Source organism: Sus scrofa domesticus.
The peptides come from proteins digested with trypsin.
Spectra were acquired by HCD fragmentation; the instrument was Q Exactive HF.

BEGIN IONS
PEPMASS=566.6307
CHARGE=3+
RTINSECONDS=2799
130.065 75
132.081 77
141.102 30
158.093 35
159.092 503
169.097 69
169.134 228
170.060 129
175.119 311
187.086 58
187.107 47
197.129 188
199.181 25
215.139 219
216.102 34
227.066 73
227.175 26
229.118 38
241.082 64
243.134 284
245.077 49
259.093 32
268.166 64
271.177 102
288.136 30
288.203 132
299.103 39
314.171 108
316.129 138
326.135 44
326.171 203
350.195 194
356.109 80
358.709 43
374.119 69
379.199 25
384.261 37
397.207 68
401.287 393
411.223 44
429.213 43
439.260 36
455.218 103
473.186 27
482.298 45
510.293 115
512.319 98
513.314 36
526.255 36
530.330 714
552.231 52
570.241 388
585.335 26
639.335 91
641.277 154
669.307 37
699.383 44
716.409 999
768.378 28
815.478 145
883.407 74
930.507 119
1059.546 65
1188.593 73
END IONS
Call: LEAPVEEDVWEILR [99%]
Mods: none
Matched intensity: 88%
Bond coverage: 12 of 13
Measured neutral mass: 1696.870 Da
Residues whose order the peaks leave open: L1-E2
Annotated peaks: 141.102 (internal AP-CO) | 158.093 (y1-NH3) | 159.092 (Imm-W) | 169.097 (internal AP) | 169.134 (internal PV-CO) | 175.119 (y1) | 197.129 (internal PV) | 199.181 (internal IL-CO) | 215.139 (a2) | 227.066 (internal ED-H2O) | 227.175 (internal IL) | 229.118 (internal VE) | 241.082 (internal EE-H2O) | 243.134 (b2) | 245.077 (internal ED) | 259.093 (internal EE) | 268.166 (internal APV) | 271.177 (y2-NH3) | 288.136 (internal WE-CO) | 288.203 (y2) | 314.171 (b3) | 316.129 (internal WE) | 326.171 (internal PVE) | 350.195 (y5-NH3++) | 356.109 (internal EED-H2O) | 358.709 (y5++) | 374.119 (internal EED) | 384.261 (y3-NH3) | 397.207 (internal EAPV) | 401.287 (y3) | 411.223 (b4) | 429.213 (internal WEI) | 473.186 (internal VEED) | 482.298 (a5) | 510.293 (b5) | 512.319 (y4-H2O) | 530.330 (y4) | 570.241 (internal PVEED) | 639.335 (b6) | 669.307 (internal PVEEDV) | 699.383 (y5-NH3) | 716.409 (y5) | 768.378 (b7) | 815.478 (y6) | 883.407 (b8) | 930.507 (y7) | 1059.546 (y8) | 1188.593 (y9)